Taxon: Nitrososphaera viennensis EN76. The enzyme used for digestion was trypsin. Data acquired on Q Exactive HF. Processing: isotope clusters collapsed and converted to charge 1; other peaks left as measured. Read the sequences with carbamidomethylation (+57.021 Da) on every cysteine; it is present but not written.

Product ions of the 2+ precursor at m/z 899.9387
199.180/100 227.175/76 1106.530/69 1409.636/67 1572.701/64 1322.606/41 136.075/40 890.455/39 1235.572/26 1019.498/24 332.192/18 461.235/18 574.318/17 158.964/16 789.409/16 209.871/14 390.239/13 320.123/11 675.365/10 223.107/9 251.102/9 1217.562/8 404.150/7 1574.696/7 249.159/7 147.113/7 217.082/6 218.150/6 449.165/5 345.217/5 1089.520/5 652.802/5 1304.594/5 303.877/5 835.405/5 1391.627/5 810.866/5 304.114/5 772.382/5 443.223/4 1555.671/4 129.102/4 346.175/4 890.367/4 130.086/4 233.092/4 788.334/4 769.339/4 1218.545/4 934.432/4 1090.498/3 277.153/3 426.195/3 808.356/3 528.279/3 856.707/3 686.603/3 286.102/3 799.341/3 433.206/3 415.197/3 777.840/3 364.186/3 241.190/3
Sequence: IIYSSESETNTLENAK (firm, 99%)
PTMs: none
Formula: C76H123N19O31
Theoretical neutral mass: 1797.8632 Da
Share of listed intensity explained: 85%
Cleavages seen: 14 of 15
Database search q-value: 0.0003
From protein: Blue (type 1) copper domain-containing protein (NVIE_025630, A0A060HMW5)
Location: 387-402
Peak identities: y1-H2O (129.10), y1-NH3 (130.09), immonium Y (136.08), y1 (147.11), a2 (199.18), internal-SE (217.08), y2 (218.15), internal-YS-CO (223.11), b2 (227.18), internal-YS-H2O (233.09), internal-IY-CO (249.16), internal-YS (251.10), internal-IY (277.15), internal-SSE-H2O (286.10), internal-SSE (304.11), y3 (332.19), internal-IYS-H2O (346.18), internal-IYS (364.19), b3 (390.24), y4-H2O (443.22), y4 (461.24), y5 (574.32), y12-H2O 2+ (652.80), y6 (675.37), y7-NH3 (772.38), y7 (789.41), y8 (890.46), y9 (1019.50), y10 (1106.53), y11-H2O (1217.56), y11-NH3 (1218.55), y11 (1235.57), y12-H2O (1304.59), y12 (1322.61), y13-H2O (1391.63), y13 (1409.64), y14-NH3 (1555.67), y14 (1572.70)